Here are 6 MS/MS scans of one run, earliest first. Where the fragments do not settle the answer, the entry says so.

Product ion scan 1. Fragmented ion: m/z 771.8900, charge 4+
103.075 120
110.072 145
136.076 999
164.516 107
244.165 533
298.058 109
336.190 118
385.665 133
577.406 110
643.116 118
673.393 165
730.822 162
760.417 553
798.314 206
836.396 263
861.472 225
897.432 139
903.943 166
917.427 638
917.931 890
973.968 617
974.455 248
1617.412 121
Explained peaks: 244.165 [y2 +PK], 673.393 [y7], 760.417 [y8 +S], 861.472 [y9 +T], 798.314 [b7], 730.822 [b13²⁺], 917.427 [b16²⁺ +PLY], 973.968 [b17²⁺ +I], 110.072 [imm. H], 136.076 [imm. Y], 917.931 [b16²⁺ M+1]
First choice: AQSHDC[+57.0215]VPVLSEHPLYILYTSGTTGLPK isolated at M+1 50% or AQ[+0.9840]SHDC[+57.0215]VPVLSEHPLYILYTSGTTGLPK 5%
Deamidation and a 13C precursor both add about 1 Da.
Measured neutral mass: 3083.531 Da (M+1 peak)

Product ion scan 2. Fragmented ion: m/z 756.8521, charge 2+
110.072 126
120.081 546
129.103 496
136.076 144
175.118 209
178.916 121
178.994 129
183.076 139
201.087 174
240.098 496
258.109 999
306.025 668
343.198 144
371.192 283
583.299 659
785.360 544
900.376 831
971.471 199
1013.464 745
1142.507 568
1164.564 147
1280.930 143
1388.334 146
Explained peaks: 175.118 [y1 +R], 583.299 [y5], 785.360 [y7 +SD], 900.376 [y8 +D], 1013.464 [y9 +I], 1142.507 [y10 +E], 201.087 [b2 +[+42.0106]-TG], 258.109 [b3 +G], 371.192 [b4 +L], 183.076 [b2-H2O], 240.098 [b3-H2O], 343.198 [a4], 120.081 [imm. F]
First choice: [+42.0106]-TGGLEIDSDFGGFR 85%
Cleavages seen: 8 of 13; Measured neutral mass: 1511.690 Da

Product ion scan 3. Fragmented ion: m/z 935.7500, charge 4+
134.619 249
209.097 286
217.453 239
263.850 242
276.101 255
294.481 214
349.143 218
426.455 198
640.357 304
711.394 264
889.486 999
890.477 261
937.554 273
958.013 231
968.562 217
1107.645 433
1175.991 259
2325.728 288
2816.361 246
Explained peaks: 640.357 [y5], 711.394 [y6 +A], 937.554 [y8 +IL], 1107.645 [y10 +GI], 889.486 [b9]
First choice: RSGVAYIAAPSGSAADKVVIEAC[+57.0215]DELGIILAHTNLR isolated at M+2 60%
Measured neutral mass: 3738.971 Da (M+2 peak)

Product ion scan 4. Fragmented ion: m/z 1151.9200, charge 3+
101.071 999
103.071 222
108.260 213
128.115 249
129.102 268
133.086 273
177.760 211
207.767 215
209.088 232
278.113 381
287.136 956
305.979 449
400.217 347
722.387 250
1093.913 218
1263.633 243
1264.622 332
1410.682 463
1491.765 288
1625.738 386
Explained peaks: 1264.622 [y11], 1491.765 [y13 +IN], 287.136 [b3 +SAQ], 400.217 [b4 +I], 129.102 [y1-H2O], 101.071 [imm. Q]
First choice: SAQIMESQYGHLFDKIIINDDLTVAFNELK isolated at M+1 55%
Measured neutral mass: 3452.738 Da (M+1 peak)

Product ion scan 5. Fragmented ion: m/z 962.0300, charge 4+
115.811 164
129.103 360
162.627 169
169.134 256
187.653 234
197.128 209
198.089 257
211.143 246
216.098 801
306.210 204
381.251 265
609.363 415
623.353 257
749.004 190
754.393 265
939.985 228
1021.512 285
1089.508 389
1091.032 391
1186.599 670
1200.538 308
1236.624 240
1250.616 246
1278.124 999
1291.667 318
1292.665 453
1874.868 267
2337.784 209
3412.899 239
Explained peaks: 1291.667 [y11], 939.985 [y16²⁺], 1021.512 [y17²⁺ +Y], 211.143 [b2 +LP], 381.251 [b4 +VA], 609.363 [b6 +LD], 129.103 [y1-H2O], 1292.665 [y11 M+1]
First choice: LPVALDPGAKISVIVETVYTHVLHPYPTQITQSEK isolated at M+1 60%
Measured neutral mass: 3844.091 Da (M+1 peak)

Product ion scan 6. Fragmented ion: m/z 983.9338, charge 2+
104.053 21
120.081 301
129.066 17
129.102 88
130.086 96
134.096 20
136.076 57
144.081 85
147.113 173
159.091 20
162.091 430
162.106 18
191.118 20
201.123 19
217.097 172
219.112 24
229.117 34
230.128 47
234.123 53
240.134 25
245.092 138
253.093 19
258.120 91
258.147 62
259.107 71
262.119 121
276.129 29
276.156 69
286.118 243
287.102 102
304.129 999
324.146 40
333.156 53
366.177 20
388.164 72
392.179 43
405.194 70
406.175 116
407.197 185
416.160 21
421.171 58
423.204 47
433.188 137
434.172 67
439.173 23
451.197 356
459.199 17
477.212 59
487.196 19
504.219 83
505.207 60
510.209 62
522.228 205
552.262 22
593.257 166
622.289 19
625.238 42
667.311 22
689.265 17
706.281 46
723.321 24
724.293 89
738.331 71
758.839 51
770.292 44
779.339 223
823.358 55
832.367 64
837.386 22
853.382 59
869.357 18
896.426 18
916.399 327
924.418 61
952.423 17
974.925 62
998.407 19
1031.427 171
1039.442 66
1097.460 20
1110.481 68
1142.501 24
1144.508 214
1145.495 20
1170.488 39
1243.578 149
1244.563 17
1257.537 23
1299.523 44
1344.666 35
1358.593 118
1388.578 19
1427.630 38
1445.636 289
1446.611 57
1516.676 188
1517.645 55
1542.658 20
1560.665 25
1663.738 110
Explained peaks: 147.113 [y1 +K], 276.156 [y2 +E], 407.197 [y3 +M], 593.257 [y5 +AD], 779.339 [y6 +W], 916.399 [y7 +H], 1031.427 [y8 +D], 1144.508 [y9 +L], 1243.578 [y10 +V], 622.289 [y10²⁺], 1358.593 [y11 +D], 1516.676 [y13 +AS], 758.839 [y13²⁺], 1663.738 [y14 +F], 832.367 [y14²⁺], 304.129 [b2 +[+42.0106]-FN], 451.197 [b3 +F], 522.228 [b4 +A], 724.293 [b6 +SD], 823.358 [b7 +V], 1445.636 [b12], 723.321 [b12²⁺], 1560.665 [b13 +D], 129.102 [y1-H2O], 130.086 [y1-NH3], 258.147 [y2-H2O], 286.118 [b2-H2O], 287.102 [b2-NH3], 433.188 [b3-H2O], 434.172 [b3-NH3], 504.219 [b4-H2O], 505.207 [b4-NH3], 706.281 [b6-H2O], 1427.630 [b12-H2O], 1542.658 [b13-H2O], 162.091 [a1], 423.204 [a3], 974.925 [p-H2O²⁺], 191.118 [int(FA-CO)], 201.123 [int(LD-CO)], 219.112 [int(FA)], 229.117 [int(LD)], 234.123 [int(NF-CO)], 253.093 [int(DH)], 262.119 [int(NF)], 324.146 [int(HW)], 333.156 [int(NFA)], 366.177 [int(LDH)], 421.171 [int(FASD)], 439.173 [int(DHW)], 510.209 [int(DHWA)], 104.053 [imm. M], 120.081 [imm. F], 159.091 [imm. W]
First choice: [+42.0106]-FNFASDVLDHWADMEK 65%
Measured neutral mass: 1965.853 Da

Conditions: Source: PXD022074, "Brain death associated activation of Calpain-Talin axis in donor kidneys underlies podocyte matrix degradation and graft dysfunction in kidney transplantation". organism=Homo sapiens. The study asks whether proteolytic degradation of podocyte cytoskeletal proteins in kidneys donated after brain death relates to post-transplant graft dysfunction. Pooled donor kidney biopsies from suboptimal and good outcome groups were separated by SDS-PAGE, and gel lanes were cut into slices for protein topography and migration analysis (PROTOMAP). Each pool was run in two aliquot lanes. Sample conditions: run type: fraction series; material: kidney cortex biopsy, pooled; fraction: gel slice 11. The enzyme used for digestion was trypsin. Mass spectrometer: Q Exactive HF.